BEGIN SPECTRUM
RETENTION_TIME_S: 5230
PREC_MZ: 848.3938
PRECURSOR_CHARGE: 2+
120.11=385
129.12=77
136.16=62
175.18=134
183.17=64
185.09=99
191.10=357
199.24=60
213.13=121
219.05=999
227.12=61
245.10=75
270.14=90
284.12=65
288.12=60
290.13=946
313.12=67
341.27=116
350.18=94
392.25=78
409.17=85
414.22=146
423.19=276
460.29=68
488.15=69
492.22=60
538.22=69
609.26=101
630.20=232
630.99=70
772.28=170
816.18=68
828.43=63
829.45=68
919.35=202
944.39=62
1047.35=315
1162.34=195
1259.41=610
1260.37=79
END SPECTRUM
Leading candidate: AFAFPDGAFYADTFR [near certain]
Formula: C82H106N18O22 | Precursor mass error: +0.1 ppm | Explained intensity: 75% | Protein: Putative virion structural protein 20 (SPN3US_0167, G5DER0) | Position in protein: 35-49 | Taxon: Salmonella phage | Neutral mass: 1694.773 Da | Order not shown by the fragments: A1-F2, G7-A8, T13-F14
What each peak is: Imm-F 120.11; Imm-Y 136.16; y1 175.18; a2 191.10; b2 219.05; b3 290.13; a4 409.17; y3 423.19; y7++ 460.29; y4 538.22; y5 609.26; y11++ 630.20; y6 772.28; y7 919.35; y9 1047.35; y10 1162.34; y11 1259.41; y11 M+1 1260.37

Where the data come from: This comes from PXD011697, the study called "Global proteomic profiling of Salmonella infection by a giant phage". The sample analysed here came from Salmonella phage SPN3US. The sample was digested using trypsin. Instrument of acquisition: Orbitrap Fusion Lumos. Fragment m/z values are accurate only to about 0.5.